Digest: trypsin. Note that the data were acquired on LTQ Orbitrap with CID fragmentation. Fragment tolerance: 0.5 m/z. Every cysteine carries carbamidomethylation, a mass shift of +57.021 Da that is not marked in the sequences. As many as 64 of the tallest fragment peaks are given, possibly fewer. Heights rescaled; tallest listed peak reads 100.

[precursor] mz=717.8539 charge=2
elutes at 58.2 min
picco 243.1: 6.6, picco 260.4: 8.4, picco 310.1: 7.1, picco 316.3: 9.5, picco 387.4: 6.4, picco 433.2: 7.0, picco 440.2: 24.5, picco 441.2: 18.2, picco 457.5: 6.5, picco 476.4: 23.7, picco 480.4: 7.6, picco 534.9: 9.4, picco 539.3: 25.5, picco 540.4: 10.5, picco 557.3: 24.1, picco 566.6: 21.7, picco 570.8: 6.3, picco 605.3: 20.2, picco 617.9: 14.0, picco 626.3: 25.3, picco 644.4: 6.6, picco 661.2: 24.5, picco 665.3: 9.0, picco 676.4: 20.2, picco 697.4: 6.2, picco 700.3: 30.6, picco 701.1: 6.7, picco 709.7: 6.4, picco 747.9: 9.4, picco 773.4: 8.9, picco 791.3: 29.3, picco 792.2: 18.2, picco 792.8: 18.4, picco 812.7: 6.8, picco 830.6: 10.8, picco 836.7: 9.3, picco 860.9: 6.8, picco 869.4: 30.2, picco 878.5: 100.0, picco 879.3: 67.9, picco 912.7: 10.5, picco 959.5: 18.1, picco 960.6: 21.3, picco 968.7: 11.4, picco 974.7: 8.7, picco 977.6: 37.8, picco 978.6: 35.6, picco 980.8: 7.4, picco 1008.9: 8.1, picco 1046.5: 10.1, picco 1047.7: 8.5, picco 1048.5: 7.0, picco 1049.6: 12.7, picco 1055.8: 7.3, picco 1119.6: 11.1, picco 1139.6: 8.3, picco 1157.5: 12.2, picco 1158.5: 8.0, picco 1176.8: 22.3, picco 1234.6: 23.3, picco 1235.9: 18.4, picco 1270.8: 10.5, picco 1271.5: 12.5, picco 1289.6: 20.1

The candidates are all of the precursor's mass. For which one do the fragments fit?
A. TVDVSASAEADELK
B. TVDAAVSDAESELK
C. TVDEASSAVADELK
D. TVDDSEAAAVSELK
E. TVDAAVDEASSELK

Which one? B, TVDAAVSDAESELK. Count the b and y ions that match: 6 for A, 18 for B, 6 for C, 8 for D and 13 for E.

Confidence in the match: 99%
Annotation:
mz,ion
476.4,y4
605.3,y5 +E
676.4,y6 +A
791.3,y7 +D
878.5,y8 +S
977.6,y9 +V
1119.6,y11 +AA
1234.6,y12 +D
617.9,y12²⁺
316.3,b3 +TVD
557.3,b6 +AAV
644.4,b7 +S
959.5,b10 +DAE
1046.5,b11 +S
243.1,y2-NH3
773.4,y7-H2O
440.2,b5-H2O
539.3,b6-H2O
626.3,b7-H2O
1157.5,b12-H2O
540.4,b6-H2O iso1
792.2,y7 iso1
879.3,y8 iso1
1158.5,b12-H2O iso1